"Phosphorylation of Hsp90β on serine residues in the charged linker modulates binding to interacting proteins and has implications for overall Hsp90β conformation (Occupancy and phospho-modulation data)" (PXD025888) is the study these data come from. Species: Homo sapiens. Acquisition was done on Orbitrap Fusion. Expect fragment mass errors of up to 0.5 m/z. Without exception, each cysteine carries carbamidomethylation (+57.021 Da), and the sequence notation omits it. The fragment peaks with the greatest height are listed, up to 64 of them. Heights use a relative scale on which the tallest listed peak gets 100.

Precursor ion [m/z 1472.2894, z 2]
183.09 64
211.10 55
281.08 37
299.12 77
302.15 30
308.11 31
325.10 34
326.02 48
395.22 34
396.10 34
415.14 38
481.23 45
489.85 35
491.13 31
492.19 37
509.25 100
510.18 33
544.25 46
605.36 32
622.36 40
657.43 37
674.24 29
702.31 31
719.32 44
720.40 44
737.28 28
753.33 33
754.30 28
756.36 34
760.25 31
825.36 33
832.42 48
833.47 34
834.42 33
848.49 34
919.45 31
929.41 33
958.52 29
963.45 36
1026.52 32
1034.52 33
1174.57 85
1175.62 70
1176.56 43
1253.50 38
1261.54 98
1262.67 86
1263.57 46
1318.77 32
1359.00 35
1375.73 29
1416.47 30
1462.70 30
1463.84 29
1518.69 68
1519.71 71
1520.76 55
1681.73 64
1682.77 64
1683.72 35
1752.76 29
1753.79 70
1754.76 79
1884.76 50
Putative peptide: EVPLPSNPILMAYGSISPSAYVLEIFK[Label:13C(6)15N(2)]
ID confidence: confident, 99%
Other possibilities: none
Mass error: +1.6 ppm
Explained intensity: 35%
Bond coverage: 12 of 26
Protein match: WD repeat-containing protein 3 (WDR3, Q9UNX4)
Peaks accounted for: y2 = 302.15, b3-H2O = 308.11, b3 = 326.02, y3 = 415.14, y4 = 544.25, y5 = 657.43, b7-H2O = 719.32, b7 = 737.28, y6 = 756.36, y14 2+ = 760.25, y7 = 919.45, b9-H2O = 929.41, y10 = 1174.57, y10 M+1 = 1175.62, y11 = 1261.54, y11 M+1 = 1262.67, y14 = 1518.69, y14 M+1 = 1519.71, y15 = 1681.73, y16 or b17-NH3 = 1752.76